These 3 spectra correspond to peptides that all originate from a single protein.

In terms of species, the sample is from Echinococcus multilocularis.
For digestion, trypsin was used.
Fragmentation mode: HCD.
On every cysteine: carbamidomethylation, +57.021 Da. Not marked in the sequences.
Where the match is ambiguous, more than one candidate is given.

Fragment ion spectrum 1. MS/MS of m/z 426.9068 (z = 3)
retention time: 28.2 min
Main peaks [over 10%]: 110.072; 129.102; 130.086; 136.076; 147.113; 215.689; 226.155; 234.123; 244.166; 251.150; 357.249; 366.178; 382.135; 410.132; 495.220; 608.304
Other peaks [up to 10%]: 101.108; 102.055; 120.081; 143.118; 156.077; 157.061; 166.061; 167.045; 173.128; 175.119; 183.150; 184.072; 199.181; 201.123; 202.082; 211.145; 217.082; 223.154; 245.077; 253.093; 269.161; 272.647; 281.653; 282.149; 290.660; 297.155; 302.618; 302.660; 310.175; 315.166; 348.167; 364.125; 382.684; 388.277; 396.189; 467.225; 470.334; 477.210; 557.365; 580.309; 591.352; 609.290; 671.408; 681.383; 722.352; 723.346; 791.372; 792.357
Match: LHDEINSILPK
Match probability: 0.99
Other contenders: none in contention
Annotation: 101.11 [imm K], 102.06 [imm E], 110.07 [imm H], 129.10 [y1-H2O], 130.09 [y1-NH3], 147.11 [y1], 173.13 [internal SI-CO], 183.15 [internal LP-CO], 184.07 [internal NS-H2O], 201.12 [internal SI], 202.08 [internal NS], 211.15 [internal LP], 217.08 [internal DE-CO], 223.15 [a2], 226.16 [y2-H2O], 244.17 [y2], 245.08 [internal DE], 251.15 [b2], 253.09 [internal HD], 297.16 [internal INS-H2O], 315.17 [internal INS], 348.17 [b3-H2O], 357.25 [y3], 364.13 [internal HDE-H2O], 366.18 [b3], 382.14 [internal HDE], 396.19 [b7-H2O²⁺], 467.23 [a4], 470.33 [y4], 477.21 [b4-H2O], 495.22 [b4], 557.37 [y5], 580.31 [a5], 608.30 [b5], 671.41 [y6], 722.35 [b6], 791.37 [b7-H2O], 792.36 [b7-NH3]

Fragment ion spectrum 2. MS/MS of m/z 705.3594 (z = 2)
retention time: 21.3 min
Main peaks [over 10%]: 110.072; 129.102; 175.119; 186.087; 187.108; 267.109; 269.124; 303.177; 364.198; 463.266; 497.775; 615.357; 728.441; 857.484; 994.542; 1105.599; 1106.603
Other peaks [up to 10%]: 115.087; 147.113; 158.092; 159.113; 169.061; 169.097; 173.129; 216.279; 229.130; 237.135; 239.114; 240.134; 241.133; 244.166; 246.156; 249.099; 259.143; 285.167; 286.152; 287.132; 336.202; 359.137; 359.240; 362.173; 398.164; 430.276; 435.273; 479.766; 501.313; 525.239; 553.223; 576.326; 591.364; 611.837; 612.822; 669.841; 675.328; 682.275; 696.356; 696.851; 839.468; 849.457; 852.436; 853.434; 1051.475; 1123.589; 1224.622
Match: ANTEHELNAALAR
Match probability: 0.99
Other contenders: none in contention
Annotation: 110.07 [imm H], 158.09 [a2], 169.06 [b2-NH3], 175.12 [y1], 186.09 [b2], 229.13 [y2-NH3], 239.11 [internal EH-CO], 246.16 [y2], 249.10 [internal EH-H2O], 259.14 [a3], 267.11 [internal EH], 269.12 [b3-H2O], 287.13 [b3], 359.24 [y3], 398.16 [b4-H2O], 430.28 [y4], 497.78 [y9²⁺], 501.31 [y5], 612.82 [y11²⁺], 615.36 [y6], 669.84 [y12²⁺], 682.28 [b6], 696.36 [precursor-H2O²⁺], 696.85 [precursor-NH3²⁺], 728.44 [y7], 839.47 [y8-H2O], 857.48 [y8], 994.54 [y9], 1051.48 [b10], 1123.59 [y10], 1224.62 [y11]

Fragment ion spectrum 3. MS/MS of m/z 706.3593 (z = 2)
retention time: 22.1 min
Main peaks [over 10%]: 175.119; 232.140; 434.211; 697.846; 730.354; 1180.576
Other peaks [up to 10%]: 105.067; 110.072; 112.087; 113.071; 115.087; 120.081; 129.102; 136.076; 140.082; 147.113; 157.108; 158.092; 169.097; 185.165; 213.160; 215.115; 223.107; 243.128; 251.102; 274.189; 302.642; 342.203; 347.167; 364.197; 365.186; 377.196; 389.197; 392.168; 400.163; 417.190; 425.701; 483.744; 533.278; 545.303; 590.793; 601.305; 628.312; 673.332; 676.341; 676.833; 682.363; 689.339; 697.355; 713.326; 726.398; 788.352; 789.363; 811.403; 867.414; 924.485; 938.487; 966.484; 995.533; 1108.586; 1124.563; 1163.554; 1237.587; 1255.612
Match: RMEAIEHVVDGR
Match probability: 0.99
Other contenders: none in contention
Annotation: 110.07 [imm H], 112.09 [imm R-NH3], 157.11 [y1-H2O], 158.09 [y1-NH3], 175.12 [y1], 215.12 [y2-NH3], 232.14 [y2], 347.17 [y3], 389.20 [a3], 400.16 [b3-NH3], 417.19 [b3], 425.70 [b7-NH3²⁺], 434.21 [b7²⁺], 483.74 [b8²⁺], 533.28 [b9²⁺], 545.30 [y5], 590.79 [b10²⁺], 628.31 [y11²⁺], 682.36 [y6], 697.36 [precursor-H2O²⁺], 697.85 [precursor-NH3²⁺], 713.33 [b6-NH3], 730.35 [b6], 811.40 [y7], 867.41 [b7], 924.49 [y8], 938.49 [a8], 966.48 [b8], 995.53 [y9], 1124.56 [y10], 1163.55 [b10-NH3], 1180.58 [b10], 1237.59 [b11], 1255.61 [y11]

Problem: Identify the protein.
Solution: MICOS complex subunit MIC60 (EmuJ_000851600, A0A068Y803).

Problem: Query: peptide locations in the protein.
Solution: LHDEINSILPK (204-214), ANTEHELNAALAR (306-318), RMEAIEHVVDGR (363-374).

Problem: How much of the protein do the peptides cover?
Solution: Coverage = 36/626 residues = 6%.